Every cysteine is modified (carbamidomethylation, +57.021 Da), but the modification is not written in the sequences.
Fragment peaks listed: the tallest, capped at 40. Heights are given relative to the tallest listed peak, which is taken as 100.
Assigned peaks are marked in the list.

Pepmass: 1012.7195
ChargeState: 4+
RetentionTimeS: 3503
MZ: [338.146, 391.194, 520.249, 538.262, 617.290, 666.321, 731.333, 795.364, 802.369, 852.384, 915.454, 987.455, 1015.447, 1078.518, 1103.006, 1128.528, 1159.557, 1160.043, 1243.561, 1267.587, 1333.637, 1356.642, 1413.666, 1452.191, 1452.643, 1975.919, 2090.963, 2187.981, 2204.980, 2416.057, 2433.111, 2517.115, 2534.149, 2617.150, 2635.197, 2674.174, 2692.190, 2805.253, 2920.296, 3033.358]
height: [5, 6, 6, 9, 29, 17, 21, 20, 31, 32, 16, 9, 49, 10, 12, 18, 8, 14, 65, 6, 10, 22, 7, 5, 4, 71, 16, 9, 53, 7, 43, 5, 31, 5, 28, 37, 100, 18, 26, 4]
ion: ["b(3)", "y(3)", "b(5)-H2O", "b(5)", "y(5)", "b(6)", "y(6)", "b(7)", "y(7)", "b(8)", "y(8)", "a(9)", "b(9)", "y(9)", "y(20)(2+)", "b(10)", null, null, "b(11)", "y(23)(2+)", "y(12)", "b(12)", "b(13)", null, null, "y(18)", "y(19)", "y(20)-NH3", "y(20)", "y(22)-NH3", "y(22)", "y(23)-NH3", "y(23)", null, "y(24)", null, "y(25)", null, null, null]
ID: AHESLQEGYLDIGTTDINDGNNNRSPSAYLANPESER (confident, 99%)
Elemental formula: C168H259N51O66 | Calculated monoisotopic mass: 4046.8478 Da | Mass error: +0.3 ppm | Matched intensity: 86% | Bonds covered: 22 of 36 | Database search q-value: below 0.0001 | Protein match: Neutral ceramidase (SMACR_03841, A0A8S9A0L2) | Protein positions: 213-249 | Organism: Sordaria macrospora | Stretches of unproven order: A1-E3, S4-L5, D16-I17, G20-S25, P26-A28, P33-E34, S35-R37

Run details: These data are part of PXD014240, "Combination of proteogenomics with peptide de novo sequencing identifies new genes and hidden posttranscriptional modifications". Sample origin: Sordaria macrospora. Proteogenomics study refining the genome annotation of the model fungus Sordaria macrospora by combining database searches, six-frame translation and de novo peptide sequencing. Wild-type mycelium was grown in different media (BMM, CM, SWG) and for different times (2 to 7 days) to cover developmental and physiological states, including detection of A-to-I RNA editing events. Conditions of this sample: strain: R19027 (wild type); genotype: wild type; genome: PRJNA391581; material: mycelium; time: 7 days; medium: BMM liquid medium; method: trypsin digestion, pH 8. Enzymatic digestion was performed using trypsin.